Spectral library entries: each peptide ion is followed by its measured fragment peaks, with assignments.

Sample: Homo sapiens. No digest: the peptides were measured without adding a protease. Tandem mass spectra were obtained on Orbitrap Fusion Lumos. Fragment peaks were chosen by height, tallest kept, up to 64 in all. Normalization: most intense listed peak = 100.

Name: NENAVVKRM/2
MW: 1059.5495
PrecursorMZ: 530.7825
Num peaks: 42
173.092 2
201.087 2
216.097 4 a2
226.082 2 b2-H2O
244.092 5 b2
293.113 1
306.158 2 y2
358.134 2 b3
429.171 4 b4
431.207 2
434.253 3 y3
440.710 2
448.182 1
449.715 1
456.256 1 b8^2
464.753 1 y8-H2O^2
495.729 1
500.244 1 a5
509.250 2
512.771 1
513.265 2
528.239 1 b5
533.321 8 y4
576.276 1
632.390 9 y5
703.427 8 y6
733.362 2
746.381 2
800.443 3 y7-NH3
817.470 24 y7
861.408 4
912.488 1
929.497 7
939.467 1
946.509 6 y8
956.498 9
957.486 1
1008.489 1
1015.497 1
1026.505 3
1043.531 13
1060.553 100 prec
Confidence: very strong, 99%

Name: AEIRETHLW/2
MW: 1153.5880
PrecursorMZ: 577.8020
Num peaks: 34
110.071 2 imm H
129.102 2
136.076 1
159.092 2 imm W
182.081 2
188.070 3
201.087 1 b2
205.097 6 y1
318.181 9 y2
455.240 1 y3
556.288 1 y4
561.299 1
599.315 2 b5
637.341 2
653.349 1
682.346 1 b6-H2O
700.362 7 b6
750.425 2
765.390 3
787.395 3
791.414 2
793.394 9
809.426 39 a7
819.412 7 b7-H2O
837.420 97 b7
860.473 2
922.510 17 a8
950.505 35 b8
954.515 11 y7
968.516 14
1092.591 1
1108.587 1
1136.584 3
1154.593 100 prec
Confidence: very strong, 99%

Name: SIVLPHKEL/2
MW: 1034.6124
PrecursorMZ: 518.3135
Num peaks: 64
104.070 2
110.071 5 imm H
120.081 6
132.102 7 y1
136.075 5
173.128 72 a2
178.145 6
185.164 7 internal-IV-CO
201.123 44 b2
207.113 2
213.160 2 internal-IV
217.081 5
219.149 2
233.149 3
235.107 3
235.118 13 internal-PH
243.134 2 y2-H2O
255.169 2
256.468 2
257.196 6
266.161 3 internal-HK
267.932 2
277.084 2
300.191 33 b3
312.179 8 y5^2
348.202 3 internal-LPH
363.213 16 internal-PHK
368.721 2 y6^2
369.681 2
385.244 7
388.210 2
389.239 17 y3
403.255 3
406.712 2
409.219 3
418.255 2 y7^2
431.193 3
447.272 2 internal-VLPH
461.255 5
461.683 3
477.249 3
492.256 3 internal-PHKE
508.287 4 y4-H2O
526.297 13 y4
536.285 3
543.798 3
546.969 2
572.307 2
573.379 4
575.367 7
605.342 9 y5-H2O
615.823 11
623.350 100 y5
655.321 8
678.598 2
704.409 7
736.432 26 y6
789.413 2
790.386 7
816.168 3
835.503 44 y7
871.443 3
1034.590 69
1035.440 17
Confidence: very strong, 99%

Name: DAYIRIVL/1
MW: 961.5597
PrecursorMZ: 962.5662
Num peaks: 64
129.102 5
136.075 4 imm Y
195.087 7
345.402 3
350.134 10 b3
360.062 3
463.218 4 b4
534.626 4
539.509 3
554.137 3
575.251 3
579.423 3
601.285 3
602.292 7 b5-NH3
619.317 13 b5
627.836 3
640.653 3
649.981 3
666.683 3
683.483 3
688.098 3
715.377 10 b6-NH3
732.402 4 b6
776.501 3 y6
814.449 5 b7-NH3
831.472 15 b7
847.537 100 y7
849.477 18
870.004 4
873.977 4
874.459 6
883.553 4
885.984 4
886.256 4
886.938 4
892.246 4
892.711 4
900.884 4
904.468 4
911.309 5
913.602 5
922.470 4
929.761 4
931.445 4
932.903 5
935.181 6
935.324 8
938.279 4
944.548 9 prec-H2O
945.539 19 prec-NH3
948.964 5
971.660 4
978.295 4
981.628 4
994.450 4
996.656 4
996.826 6
1007.160 6
1009.345 4
1009.671 7
1009.994 7
1012.681 5
1014.512 4
1018.512 4
Confidence: very strong, 99%